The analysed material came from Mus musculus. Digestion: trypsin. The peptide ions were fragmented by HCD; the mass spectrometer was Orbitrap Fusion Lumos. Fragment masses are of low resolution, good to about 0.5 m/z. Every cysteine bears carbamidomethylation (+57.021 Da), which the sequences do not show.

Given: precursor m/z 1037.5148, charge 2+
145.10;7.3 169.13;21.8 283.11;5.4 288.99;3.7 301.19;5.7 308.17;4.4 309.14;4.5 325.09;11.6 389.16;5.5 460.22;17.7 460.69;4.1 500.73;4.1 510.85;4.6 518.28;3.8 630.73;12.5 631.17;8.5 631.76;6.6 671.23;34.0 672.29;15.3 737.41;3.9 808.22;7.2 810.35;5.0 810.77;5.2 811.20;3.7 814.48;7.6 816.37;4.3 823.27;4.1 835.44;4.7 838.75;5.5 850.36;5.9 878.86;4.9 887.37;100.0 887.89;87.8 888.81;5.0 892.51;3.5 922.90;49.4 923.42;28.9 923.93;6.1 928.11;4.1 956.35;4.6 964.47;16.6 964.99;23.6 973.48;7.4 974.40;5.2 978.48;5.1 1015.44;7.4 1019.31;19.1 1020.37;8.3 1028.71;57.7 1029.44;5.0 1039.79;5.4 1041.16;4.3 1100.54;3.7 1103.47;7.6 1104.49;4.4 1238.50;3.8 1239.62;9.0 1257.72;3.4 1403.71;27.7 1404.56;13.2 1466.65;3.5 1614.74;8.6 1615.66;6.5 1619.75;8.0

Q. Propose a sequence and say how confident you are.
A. TKAPGPGPEGSSSLHPNPTDK
How sure: 0.99

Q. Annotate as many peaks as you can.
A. b3-H2O (283.11) | b3 (301.19) | y4 (460.22) | y6 (671.23) | y6 13C (672.29) | y16 2+ (810.35) | b9 (835.44) | y18 2+ (887.37) | b10 (892.51) | y19 2+ (922.90) | b20 2+ (964.47) | precursor-H2O 2+ (1028.71) | y12 (1239.62) | b15 (1403.71) | b15 13C (1404.56) | b17 (1614.74) | b17 13C (1615.66) | y16 (1619.75)

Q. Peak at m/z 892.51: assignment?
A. The peak at m/z 892.51 is assigned to b10, which represents the first 10 residues (TKAPGPGPEG), charge 1+.

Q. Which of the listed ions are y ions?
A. y4, y6, y12, y16, y18 and y19.